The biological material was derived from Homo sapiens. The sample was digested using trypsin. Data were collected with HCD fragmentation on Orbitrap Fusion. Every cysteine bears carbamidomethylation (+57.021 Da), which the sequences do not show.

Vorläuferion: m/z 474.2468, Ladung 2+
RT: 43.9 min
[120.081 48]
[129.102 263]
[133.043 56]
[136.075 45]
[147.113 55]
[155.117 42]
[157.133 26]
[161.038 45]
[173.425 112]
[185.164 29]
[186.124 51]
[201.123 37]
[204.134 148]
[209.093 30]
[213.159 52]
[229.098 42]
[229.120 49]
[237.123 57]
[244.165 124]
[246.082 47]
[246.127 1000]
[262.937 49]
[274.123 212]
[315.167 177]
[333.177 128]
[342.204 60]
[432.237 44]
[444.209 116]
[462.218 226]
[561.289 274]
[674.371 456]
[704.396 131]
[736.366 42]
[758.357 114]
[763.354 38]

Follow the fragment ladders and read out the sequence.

Neutral mass 946.479 Da (precursor m/z 474.2468, 2+).

y-ion ladder, read starting at the C-terminus, from H2O plus a proton (19.018):
y1 147.113: +128.095 = K
y2 204.134: +57.021 = G
y3 333.177: +129.043 = E
y4 462.218: +129.041 = E
y5 561.289: +99.071 = V
y6 674.371: +113.082 = L/I
From the end of the y ladder to the whole peptide (MH+): 273.12 = a gap, perhaps C(+57.02) + L/I, or S + W

So far the sequence reads <gap 273.12>LVEEGK, with masses in place of the unread parts. Each L may be isoleucine.

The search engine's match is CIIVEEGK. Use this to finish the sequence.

273.12 Da is C[Carbamidomethyl]I, whose residues add up to 273.115.
Total: 946.479 Da calculated, 946.479 Da from the precursor.

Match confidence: 99%
Peaks accounted for:
129.10  y1-H2O
133.04  a1
147.11  y1
185.16  IV-CO internal
186.12  y2-H2O
201.12  VE-CO internal
204.13  y2
213.16  IV internal
229.12  VE internal
246.13  a2
274.12  b2
315.17  y3-H2O
333.18  y3
342.20  IVE internal
444.21  y4-H2O
462.22  y4
561.29  y5
674.37  y6